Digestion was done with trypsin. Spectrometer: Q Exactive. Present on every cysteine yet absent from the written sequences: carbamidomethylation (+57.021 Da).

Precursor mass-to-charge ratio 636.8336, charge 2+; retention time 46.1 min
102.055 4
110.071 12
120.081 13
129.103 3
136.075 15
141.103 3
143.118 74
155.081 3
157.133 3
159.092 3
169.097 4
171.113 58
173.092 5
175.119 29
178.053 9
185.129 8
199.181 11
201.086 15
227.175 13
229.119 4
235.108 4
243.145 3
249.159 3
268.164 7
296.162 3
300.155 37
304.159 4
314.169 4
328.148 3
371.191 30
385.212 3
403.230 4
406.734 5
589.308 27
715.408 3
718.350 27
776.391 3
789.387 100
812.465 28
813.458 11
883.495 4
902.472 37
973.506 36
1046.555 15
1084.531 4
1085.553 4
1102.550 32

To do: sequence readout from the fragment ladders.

A precursor at m/z 636.8336 with charge 2+ means a neutral mass of 1271.653 Da.

The y-ion series, read from the C-terminus, with a start of 19.018 (water plus a proton):
y1 175.119: +156.101 = R
y2 304.159: +129.040 = E
y3 403.230: +99.071 = V
y4 589.308: +186.078 = W
y5 718.350: +129.042 = E
y6 789.387: +71.037 = A
y7 902.472: +113.085 = L/I
y8 973.506: +71.034 = A
y9 1102.550: +129.044 = E
MH+ exceeds the last y ion by 170.11, corresponding to a gap (could be A + V, or G + L/I, in either order)

b series, read from the N-terminus, starting from a proton (1.007):
b2 171.113: +170.106 = a gap (could be A + V, or G + L/I, in either order)
b3 300.155: +129.042 = E
b4 371.191: +71.036 = A

The steps fix <170.106>EALAEWVER, where a mass stands for residues that they leave open. Mass does not tell L from I, so L stands for either.

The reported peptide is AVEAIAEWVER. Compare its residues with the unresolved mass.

Gap 170.106 -> AV (170.106)
The peptide's calculated mass is 1271.651 Da.

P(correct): 0.99
Interpreted peaks: imm E 102.06, a2 143.12, int AI-CO 157.13, imm W 159.09, b2 171.11, int EA-CO 173.09, y1 175.12, int AI 185.13, int EA 201.09, int VE 229.12, int EAI-H2O 296.16, b3 300.16, y2 304.16, int EAI 314.17, b4 371.19, y3 403.23, y4 589.31, y5 718.35, y6 789.39, y7 902.47, y8 973.51, y9-H2O 1084.53, y9 1102.55